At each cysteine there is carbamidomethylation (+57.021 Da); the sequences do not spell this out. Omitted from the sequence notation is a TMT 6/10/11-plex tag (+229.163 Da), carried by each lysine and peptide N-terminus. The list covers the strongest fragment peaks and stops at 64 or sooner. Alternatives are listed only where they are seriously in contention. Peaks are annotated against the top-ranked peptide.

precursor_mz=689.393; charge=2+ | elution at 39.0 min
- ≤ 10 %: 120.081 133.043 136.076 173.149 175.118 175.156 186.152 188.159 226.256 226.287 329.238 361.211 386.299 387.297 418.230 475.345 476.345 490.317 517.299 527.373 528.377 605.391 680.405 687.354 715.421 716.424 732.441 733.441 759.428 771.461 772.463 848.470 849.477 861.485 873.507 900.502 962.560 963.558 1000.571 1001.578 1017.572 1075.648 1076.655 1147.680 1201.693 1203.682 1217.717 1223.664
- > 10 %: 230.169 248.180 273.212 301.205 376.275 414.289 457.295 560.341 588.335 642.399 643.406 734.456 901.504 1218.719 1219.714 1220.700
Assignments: [(230.169, "intact tag"), (376.275, "y1"), (490.317, "y3"), (418.230, "b2"), (1017.572, "y8"), (861.485, "y6"), (517.299, "b3"), (361.211, "b1"), (759.428, "b5")]
Peptide matches:
1. MGVLEEGGK | 90%
Modified residues: only the fixed ones
Calculated monoisotopic mass: 1376.7739 Da
Matched intensity: 25%
Bonds covered: 6 of 8
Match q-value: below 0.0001
Protein match: G patch domain-containing protein 4 (GPATCH4, Q5T3I0)

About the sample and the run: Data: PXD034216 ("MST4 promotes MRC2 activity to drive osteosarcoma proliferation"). Biological source: Homo sapiens. Experimental condition: strain: SaOS-2; material: osteosarcoma cells; tmt mix: MST4 overexpression and empty vector control, three replicates each. enzyme=trypsin. Tandem mass spectra were obtained on Orbitrap Fusion by means of HCD fragmentation.